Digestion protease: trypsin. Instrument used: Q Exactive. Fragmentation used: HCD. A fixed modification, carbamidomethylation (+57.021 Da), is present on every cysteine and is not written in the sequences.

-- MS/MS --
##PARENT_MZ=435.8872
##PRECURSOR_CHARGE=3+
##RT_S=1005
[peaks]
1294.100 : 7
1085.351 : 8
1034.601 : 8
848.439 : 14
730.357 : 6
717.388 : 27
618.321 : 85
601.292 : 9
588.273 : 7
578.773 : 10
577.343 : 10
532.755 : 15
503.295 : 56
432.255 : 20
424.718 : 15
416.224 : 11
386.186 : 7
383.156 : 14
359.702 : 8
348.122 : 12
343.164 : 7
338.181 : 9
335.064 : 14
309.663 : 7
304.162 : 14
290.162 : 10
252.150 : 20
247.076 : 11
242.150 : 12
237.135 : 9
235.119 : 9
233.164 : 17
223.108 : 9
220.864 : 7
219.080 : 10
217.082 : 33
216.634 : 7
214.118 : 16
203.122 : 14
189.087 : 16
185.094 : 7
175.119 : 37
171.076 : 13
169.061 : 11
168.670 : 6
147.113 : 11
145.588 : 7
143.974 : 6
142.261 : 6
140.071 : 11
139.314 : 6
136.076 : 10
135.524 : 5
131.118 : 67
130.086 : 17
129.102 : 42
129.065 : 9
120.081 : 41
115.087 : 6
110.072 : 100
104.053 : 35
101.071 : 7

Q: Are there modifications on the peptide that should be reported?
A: No modifications to list.

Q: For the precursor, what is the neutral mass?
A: It comes to 1304.640 Da, via (m/z − 1.00728) × 3.

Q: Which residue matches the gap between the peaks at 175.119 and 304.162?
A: Gap of 129.043 observed, consistent with residue mass 129.043 for glutamate (E).

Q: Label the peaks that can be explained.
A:
175.12: y1 +R
304.16: y2 +E
432.26: y3 +K
216.63: y3^2
503.30: y4 +A
252.15: y4^2
618.32: y5 +D
309.66: y5^2
717.39: y6 +V
424.72: y7^2 +M
532.76: y9^2 +TD
242.15: b2 +LQ
601.29: y5-NH3
588.27: y10-NH3^2
348.12: internal TDM
101.07: Imm-Q
104.05: Imm-M

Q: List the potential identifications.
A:
  LQTDMVDAKER - very strong, 99%